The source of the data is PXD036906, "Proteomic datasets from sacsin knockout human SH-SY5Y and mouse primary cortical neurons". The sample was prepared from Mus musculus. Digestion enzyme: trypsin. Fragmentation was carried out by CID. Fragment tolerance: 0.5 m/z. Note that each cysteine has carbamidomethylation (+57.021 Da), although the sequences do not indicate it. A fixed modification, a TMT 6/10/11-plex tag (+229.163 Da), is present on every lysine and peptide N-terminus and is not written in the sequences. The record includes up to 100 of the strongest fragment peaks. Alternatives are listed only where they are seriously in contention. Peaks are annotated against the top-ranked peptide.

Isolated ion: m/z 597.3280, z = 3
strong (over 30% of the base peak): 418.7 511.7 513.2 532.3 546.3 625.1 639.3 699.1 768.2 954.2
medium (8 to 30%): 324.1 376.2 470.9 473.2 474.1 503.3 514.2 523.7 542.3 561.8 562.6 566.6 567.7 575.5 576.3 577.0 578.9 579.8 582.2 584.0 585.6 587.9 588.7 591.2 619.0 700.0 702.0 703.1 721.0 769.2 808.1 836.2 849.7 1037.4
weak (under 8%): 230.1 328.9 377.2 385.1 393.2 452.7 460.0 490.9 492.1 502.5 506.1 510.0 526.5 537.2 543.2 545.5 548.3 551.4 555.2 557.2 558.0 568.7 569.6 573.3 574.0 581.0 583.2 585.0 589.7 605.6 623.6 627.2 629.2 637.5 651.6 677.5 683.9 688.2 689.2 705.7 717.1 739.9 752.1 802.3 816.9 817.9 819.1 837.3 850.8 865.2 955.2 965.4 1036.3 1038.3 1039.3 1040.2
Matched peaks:
* 418.7 = y6^2
* 470.9 = b2
* 511.7 = y7^2
* 513.2 = y4
* 514.2 = y4+i
* 542.3 = b3
* 543.2 = b3+i
* 546.3 = b7^2
* 576.3 = y8^2
* 591.2 = parent-H2O^3
* 625.1 = y9^2
* 639.3 = b8^2 or b4
* 699.1 = y5
* 700.0 = y5+i
* 768.2 = b5
* 769.2 = b5+i
* 808.1 = b11^2
* 836.2 = y6
* 837.3 = y6+i
* 954.2 = b6
* 955.2 = b6+i
Proposed sequence: QIAPEWHWPQLR (0.99)
Modifications: only the fixed ones | Elemental formula: C82[13C]4H125N22[15N]O19 | Protein's organism: Mus musculus | Precursor neutral mass: 1788.962 Da